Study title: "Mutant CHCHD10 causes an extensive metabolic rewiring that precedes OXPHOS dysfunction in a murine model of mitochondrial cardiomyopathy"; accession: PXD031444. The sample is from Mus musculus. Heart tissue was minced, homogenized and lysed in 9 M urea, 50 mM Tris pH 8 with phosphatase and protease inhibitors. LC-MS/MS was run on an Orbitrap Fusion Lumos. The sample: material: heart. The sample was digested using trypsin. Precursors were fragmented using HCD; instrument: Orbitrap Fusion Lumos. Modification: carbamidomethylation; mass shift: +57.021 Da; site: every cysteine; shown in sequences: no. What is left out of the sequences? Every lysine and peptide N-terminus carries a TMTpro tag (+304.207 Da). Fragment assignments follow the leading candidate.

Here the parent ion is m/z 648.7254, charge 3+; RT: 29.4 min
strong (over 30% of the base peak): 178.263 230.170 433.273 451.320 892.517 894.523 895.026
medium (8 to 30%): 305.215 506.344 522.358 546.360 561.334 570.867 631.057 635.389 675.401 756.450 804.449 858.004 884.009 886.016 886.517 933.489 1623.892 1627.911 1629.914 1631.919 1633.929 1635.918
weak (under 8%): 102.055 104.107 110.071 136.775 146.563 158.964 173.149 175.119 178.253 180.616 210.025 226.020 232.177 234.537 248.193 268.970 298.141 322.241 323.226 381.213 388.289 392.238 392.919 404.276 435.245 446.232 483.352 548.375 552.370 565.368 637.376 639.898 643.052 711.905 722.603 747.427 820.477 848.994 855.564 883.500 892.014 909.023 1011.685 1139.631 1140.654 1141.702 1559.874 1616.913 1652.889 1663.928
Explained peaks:
| m/z | ion |
|---|---|
| 102.055 | imm(E) |
| 305.215 | tag ion |
| 433.273 | b1 |
| 451.320 | y1 |
| 506.344 | y4²⁺ |
| 522.358 | y2 |
| 546.360 | b2 |
| 570.867 | y5²⁺ |
| 635.389 | y6²⁺ |
| 643.052 | precursor-NH3³⁺ |
| 675.401 | b3 |
| 711.905 | b7²⁺ |
| 747.427 | b8²⁺ |
| 756.450 | y8²⁺ |
| 804.449 | b4 |
| 933.489 | b5 |
| 1011.685 | y4 |
Candidates, best first:
- QLEEEGKAK (prob. 0.99)
Monoisotopic mass: 1943.1509 Da
Precursor error: +1.8 ppm
Bond coverage: 7 of 8
Protein: Myosin-6 (Myh6, Q02566)
Species: Mus musculus
Order not fixed by the main ion series: G6-K7